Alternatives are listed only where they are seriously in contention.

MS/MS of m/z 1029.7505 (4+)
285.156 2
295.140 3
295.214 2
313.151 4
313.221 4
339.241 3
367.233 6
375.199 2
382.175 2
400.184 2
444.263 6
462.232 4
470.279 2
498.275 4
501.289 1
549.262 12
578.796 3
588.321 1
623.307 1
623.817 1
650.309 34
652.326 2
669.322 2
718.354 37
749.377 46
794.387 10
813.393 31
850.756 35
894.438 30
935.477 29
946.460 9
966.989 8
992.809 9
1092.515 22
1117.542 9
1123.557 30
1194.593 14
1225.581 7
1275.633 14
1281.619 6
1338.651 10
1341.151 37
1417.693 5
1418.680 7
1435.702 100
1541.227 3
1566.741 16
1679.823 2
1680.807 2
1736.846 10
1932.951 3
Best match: KALMGSFDDKVEDHGVVMSHPVGIMPGSASTSVVTSSEAR (0.90)
Modifications: none
Mass error: -0.8 ppm
Intensity explained: 84%
Species: Mus musculus
Precursor neutral mass: 4114.973 Da
Order not fixed by the main ion series: K1-L3, F7-H20, P21-V22, S30-T31, S32-V33, E38-R40
Ions assigned:
* 295.214 = b3-H2O
* 313.151 = int(PGSA)
* 313.221 = b3
* 367.233 = int(PVGI)
* 375.199 = y3
* 400.184 = int(PGSAS)
* 444.263 = b4
* 462.232 = y4
* 498.275 = int(PVGIM)
* 501.289 = b5
* 549.262 = y5
* 588.321 = b6
* 650.309 = y6
* 652.326 = b12-H2O++
* 718.354 = y15++
* 749.377 = y7
* 850.756 = b24+++
* 894.438 = b25+++
* 935.477 = y9
* 966.989 = y20++
* 1092.515 = b20++
* 1123.557 = y11
* 1194.593 = y12
* 1275.633 = b24++
* 1281.619 = y13
* 1338.651 = y14
* 1341.151 = b25++
* 1417.693 = y15-H2O
* 1435.702 = y15
* 1566.741 = y16
* 1679.823 = y17
* 1736.846 = y18
* 1932.951 = y20

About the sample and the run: The sample material stems from Mus musculus. Proteolysis was carried out with trypsin. Data were collected with HCD fragmentation on Q Exactive HF-X.